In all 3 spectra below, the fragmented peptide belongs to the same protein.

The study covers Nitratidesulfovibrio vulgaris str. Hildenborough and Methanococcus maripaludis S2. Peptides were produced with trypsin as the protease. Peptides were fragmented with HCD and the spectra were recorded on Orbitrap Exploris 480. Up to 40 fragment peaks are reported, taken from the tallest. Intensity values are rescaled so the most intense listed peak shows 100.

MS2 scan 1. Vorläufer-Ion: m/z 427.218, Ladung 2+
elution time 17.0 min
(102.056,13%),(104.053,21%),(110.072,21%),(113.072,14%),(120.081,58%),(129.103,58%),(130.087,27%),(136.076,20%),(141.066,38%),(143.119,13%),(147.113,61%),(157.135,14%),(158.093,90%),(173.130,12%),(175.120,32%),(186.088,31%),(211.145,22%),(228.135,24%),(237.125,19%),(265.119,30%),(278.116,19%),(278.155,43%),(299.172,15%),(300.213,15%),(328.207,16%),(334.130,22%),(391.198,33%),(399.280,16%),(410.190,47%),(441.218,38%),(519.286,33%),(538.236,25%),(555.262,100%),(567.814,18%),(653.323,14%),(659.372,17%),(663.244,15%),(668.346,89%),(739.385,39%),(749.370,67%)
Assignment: NALNYMK 0.99
Fragment annotation: y4 at 555.262, a2 at 158.093, y5 at 668.346, y1 at 147.113, y1-H2O at 129.103, y2 at 278.155, y6 at 739.385, y3 at 441.218, internal LNY at 391.198, b2 at 186.088, y1-NH3 at 130.087, y4-NH3 at 538.236, internal LN at 228.135, M immonium at 104.053, Y immonium at 136.076, internal NY at 278.116, b3 at 299.172

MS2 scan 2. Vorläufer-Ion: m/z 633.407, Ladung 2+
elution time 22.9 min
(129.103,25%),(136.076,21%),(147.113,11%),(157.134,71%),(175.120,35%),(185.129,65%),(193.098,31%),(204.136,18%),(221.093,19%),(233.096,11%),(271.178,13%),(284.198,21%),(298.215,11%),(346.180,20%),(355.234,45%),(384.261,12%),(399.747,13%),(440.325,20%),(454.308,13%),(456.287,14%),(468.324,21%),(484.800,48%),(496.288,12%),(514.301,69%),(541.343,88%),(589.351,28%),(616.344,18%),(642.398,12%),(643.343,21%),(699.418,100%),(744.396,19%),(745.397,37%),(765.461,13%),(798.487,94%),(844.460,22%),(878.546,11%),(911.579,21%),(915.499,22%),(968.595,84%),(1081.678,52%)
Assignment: AILGLVGKPNVGK 0.99
Fragment annotation: y7 at 699.418, y8 at 798.487, y11 2+ at 541.343, y10 at 968.595, a2 at 157.134, y5 at 514.301, b2 at 185.129, y11 at 1081.678, y10 2+ at 484.800, b4 at 355.234, y1-H2O at 129.103, y9 at 911.579, b5 at 468.324, internal ILG at 284.198, a5 at 440.325, y2 at 204.136, y9 2+ at 456.287, y8 2+ at 399.747, y6 at 642.398, y1 at 147.113, b3 at 298.215

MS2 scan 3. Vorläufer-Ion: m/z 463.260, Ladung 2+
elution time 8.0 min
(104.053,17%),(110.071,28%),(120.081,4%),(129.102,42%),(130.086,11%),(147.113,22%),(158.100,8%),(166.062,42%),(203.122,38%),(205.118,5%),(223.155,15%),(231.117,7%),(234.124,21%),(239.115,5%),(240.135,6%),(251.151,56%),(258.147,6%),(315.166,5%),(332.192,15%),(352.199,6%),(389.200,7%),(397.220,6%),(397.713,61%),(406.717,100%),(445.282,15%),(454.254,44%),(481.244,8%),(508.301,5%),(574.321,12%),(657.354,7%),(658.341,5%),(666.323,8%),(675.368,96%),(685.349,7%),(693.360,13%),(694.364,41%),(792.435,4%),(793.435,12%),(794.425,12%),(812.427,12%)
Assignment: IHTEIGQK 0.99
Fragment annotation: y7 2+ at 406.717, y6 at 675.368, y7-H2O 2+ at 397.713, b2 at 251.151, parent-H2O 2+ at 454.254, y1-H2O at 129.102, H immonium at 110.071, y1 at 147.113, y4 at 445.282, a2 at 223.155, y3 at 332.192, y5 at 574.321, y7 at 812.427, y1-NH3 at 130.086, b4 at 481.244, y6-H2O at 657.354, b3 at 352.199, y2-NH3 at 258.147, internal HT at 239.115, y6-NH3 at 658.341, y3-NH3 at 315.166

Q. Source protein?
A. GTP1/OBG family:ATP/GTP-binding site motif A (P-loop):TGS domain (MMP1122, Q6LY69, Methanococcus maripaludis).

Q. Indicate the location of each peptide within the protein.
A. AILGLVGKPNVGK (2-14), NALNYMK (284-290), IHTEIGQK (354-361).

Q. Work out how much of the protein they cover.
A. They cover 28 of 392 residues (7%).